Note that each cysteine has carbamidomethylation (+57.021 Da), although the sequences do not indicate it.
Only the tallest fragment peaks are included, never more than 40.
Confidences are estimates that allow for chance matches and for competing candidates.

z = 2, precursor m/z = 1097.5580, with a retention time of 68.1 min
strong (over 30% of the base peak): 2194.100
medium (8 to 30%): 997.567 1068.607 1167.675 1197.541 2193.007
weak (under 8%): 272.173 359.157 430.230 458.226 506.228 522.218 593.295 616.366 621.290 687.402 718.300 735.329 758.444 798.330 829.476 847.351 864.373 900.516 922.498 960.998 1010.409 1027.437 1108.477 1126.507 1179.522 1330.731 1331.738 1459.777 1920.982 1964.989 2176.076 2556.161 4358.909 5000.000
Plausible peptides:
1. TQEVYNEYVAPAAAAGAEIVK, 99%
Modified residues: none
Chemical formula: C98H152N24O33
Theoretical neutral mass: 2193.0954 Da
Intensity explained: 84%
Bonds covered: 14 of 20
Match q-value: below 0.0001
Observed mass: 2193.101 Da
Stretches of unproven order: T1-Q2, G16-K21
Peak assignments: b3+ (359.157), a4+ (430.230), b4+ (458.226), internal EVYN (506.228), a5+ (593.295), y6+ (616.366), b5+ (621.290), y7+ (687.402), b6-NH3+ (718.300), b6+ (735.329), y8+ (758.444), y9+ (829.476), b7-NH3+ (847.351), b7+ (864.373), y10+ (900.516), y11+ (997.567), b8-NH3+ (1010.409), b8+ (1027.437), y12+ (1068.607), b9+ (1126.507), y13+ (1167.675), b10-H2O+ (1179.522), b10+ (1197.541), y14+ (1330.731), y14+ isotope (1331.738), y15+ (1459.777), y19+ (1964.989), prec+ (2194.100)

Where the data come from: Organism of origin: Adineta vaga. Sample conditions: material: whole animal soluble protein extract. The enzyme used for digestion was trypsin. MS instrument: timsTOF Pro.